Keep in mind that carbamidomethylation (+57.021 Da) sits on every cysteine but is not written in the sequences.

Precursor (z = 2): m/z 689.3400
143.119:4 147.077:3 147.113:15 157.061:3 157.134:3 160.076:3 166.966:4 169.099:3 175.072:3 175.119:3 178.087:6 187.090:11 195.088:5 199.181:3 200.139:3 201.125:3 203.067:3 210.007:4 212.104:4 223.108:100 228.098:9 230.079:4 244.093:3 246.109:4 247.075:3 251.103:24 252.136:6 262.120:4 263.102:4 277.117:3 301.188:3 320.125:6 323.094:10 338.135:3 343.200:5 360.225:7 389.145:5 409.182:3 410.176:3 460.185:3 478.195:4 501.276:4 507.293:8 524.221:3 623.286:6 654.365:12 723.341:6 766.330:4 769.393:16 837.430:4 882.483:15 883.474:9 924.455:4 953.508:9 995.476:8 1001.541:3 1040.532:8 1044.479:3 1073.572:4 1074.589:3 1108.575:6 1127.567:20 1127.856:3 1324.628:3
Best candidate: SYSSAIDFFNVK [99%]
Modified residues: none | Calculated monoisotopic mass: 1376.6612 Da | Mass error: +3.1 ppm | Share of listed intensity explained: 61% | Bonds covered: 9 of 11 | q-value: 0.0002 | Order taken from the database: S1-Y2, N10-V11
Annotation: internal-SS-CO at 147.077, y1 at 147.113, internal-SS-H2O at 157.061, internal-SS at 175.072, a2 at 223.108, internal-SSA-H2O at 228.098, internal-SSA at 246.109, b2 at 251.103, internal-FN at 262.120, internal-DF at 263.102, b3-H2O at 320.125, b3 at 338.135, y3-NH3 at 343.200, y3 at 360.225, b5-H2O at 478.195, y4 at 507.293, y5 at 654.365, y6 at 769.393, y7 at 882.483, y8 at 953.508, y9 at 1040.532, y10 at 1127.567

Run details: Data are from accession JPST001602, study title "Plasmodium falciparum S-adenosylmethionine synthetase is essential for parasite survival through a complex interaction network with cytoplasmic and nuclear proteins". Recorded for this sample: organism: Plasmodium falciparum; strain: NF54; extract: streptavidin pull-down of biotinylated proteins; method: nanoLC-MS/MS Orbitrap Exploris 480 DDA positive mode. Protease: trypsin. Ion dissociation was performed by HCD.